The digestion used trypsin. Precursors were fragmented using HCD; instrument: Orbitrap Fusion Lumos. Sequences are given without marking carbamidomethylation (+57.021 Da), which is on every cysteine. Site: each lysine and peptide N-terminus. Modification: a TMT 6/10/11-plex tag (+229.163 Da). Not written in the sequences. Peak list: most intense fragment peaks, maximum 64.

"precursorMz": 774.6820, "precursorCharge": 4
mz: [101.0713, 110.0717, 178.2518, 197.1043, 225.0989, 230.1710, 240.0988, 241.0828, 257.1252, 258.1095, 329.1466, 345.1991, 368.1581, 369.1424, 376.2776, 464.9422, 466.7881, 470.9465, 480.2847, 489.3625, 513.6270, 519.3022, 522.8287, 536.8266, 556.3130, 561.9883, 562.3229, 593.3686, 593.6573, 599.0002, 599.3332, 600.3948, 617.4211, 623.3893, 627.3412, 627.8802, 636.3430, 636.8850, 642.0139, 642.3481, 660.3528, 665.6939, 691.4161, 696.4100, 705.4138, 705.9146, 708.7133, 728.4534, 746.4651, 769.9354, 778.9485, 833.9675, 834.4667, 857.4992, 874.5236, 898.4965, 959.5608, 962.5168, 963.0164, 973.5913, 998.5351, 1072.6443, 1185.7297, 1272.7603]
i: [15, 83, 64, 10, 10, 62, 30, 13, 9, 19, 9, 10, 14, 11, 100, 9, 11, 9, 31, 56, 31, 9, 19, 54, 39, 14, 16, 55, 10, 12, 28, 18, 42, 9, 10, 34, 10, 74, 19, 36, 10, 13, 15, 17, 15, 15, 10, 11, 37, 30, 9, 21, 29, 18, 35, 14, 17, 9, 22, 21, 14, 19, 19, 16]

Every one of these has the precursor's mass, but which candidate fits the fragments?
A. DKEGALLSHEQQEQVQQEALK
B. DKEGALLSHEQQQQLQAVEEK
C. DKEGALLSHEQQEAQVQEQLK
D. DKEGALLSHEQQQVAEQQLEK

C, sequence DKEGALLSHEQQEAQVQEQLK. Totals of matched b and y ions: 19 for A, 16 for B, 24 for C and 18 for D.

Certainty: confident, 99%
Peak annotations: 101.0713: imm Q | 110.0717: imm H | 197.1043: SH-CO internal | 225.0989: SH internal | 230.1710: cleaved tag | 240.0988: EQ-H2O internal | 257.1252: QQ internal | 258.1095: EQ internal | 329.1466: QEA internal | 345.1991: b1 | 376.2776: y1 | 480.2847: b5 2+ | 489.3625: y2 | 513.6270: b10 3+ | 536.8266: b6 2+ | 556.3130: b11 3+ | 593.3686: b7 2+ | 599.0002: b12 3+ | 600.3948: y3-NH3 | 617.4211: y3 | 627.8802: b8-H2O 2+ | 636.8850: b8 2+ | 642.0139: b13 3+ | 642.3481: b13 3+ 13C | 665.6939: b14 3+ | 696.4100: b9-H2O 2+ | 705.4138: b9 2+ | 705.9146: b9 2+ 13C | 728.4534: y4-H2O | 746.4651: y4 | 769.9354: b10 2+ | 833.9675: b11 2+ | 834.4667: b11 2+ 13C | 857.4992: y5-NH3 | 874.5236: y5 | 959.5608: b5 | 962.5168: b13 2+ | 973.5913: y6 | 1072.6443: b6 | 1185.7297: b7 | 1272.7603: b8